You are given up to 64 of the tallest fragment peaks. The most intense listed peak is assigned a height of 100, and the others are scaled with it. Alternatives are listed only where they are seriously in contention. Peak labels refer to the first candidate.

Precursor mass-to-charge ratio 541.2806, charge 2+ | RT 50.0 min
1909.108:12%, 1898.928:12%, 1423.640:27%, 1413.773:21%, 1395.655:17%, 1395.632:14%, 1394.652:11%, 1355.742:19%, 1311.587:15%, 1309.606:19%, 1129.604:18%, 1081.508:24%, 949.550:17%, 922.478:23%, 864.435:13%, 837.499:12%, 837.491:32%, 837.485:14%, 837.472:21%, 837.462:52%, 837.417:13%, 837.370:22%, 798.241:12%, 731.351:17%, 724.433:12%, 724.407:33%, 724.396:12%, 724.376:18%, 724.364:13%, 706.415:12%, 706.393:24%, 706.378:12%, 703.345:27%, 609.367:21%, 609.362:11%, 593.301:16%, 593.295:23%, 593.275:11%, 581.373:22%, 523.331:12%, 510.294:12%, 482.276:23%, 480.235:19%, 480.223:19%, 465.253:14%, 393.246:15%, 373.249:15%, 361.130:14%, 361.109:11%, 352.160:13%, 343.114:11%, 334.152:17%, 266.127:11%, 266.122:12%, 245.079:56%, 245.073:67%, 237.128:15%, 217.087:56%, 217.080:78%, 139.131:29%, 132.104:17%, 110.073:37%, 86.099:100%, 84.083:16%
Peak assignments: {"132.104": "y1", "373.249": "y3", "510.294": "y4", "609.367": "y5", "724.396": "y6", "837.485": "y7", "245.079": "b2", "837.370": "b7", "706.393": "y6-H2O", "217.080": "a2", "352.160": "internal DVH", "480.223": "internal DVHQ", "86.099": "L/I immonium", "110.073": "H immonium"}
Proposed peptide: DELDVHQLL (confidence 0.99)
Modifications: none
Formula: C47H76N12O17
Theoretical neutral mass: 1080.5451 Da
Precursor error: +1.4 ppm
Backbone bonds with an ion: 7 of 8
Taxon: Homo sapiens
Observed mass: 1080.547 Da
Stretches of unproven order: D1-E2

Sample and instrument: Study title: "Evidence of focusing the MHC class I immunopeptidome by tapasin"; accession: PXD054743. Sample source (organism): Homo sapiens. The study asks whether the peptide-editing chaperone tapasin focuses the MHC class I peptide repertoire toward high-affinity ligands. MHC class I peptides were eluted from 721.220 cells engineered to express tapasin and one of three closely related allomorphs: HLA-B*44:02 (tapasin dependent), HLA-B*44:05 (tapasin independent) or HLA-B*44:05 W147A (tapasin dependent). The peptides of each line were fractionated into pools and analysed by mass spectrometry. Non-denaturing cell lysis, MHC class I immunoaffinity purification with pan-HLA class I antibody W6/32, acid elution of peptides, fractionation into 9 peptide pools per line; DDA on a SCIEX TripleTOF 5600+. Experimental condition: strain: LCL 721.220; material: B-lymphoblast cell line; genotype: HLA-B*44:02 with tapasin; extract: MHC class I immunoaffinity purified peptides, acid eluted; fraction: 1. The peptides went into the measurement without being digested by a protease. These spectra were measured on TripleTOF 5600.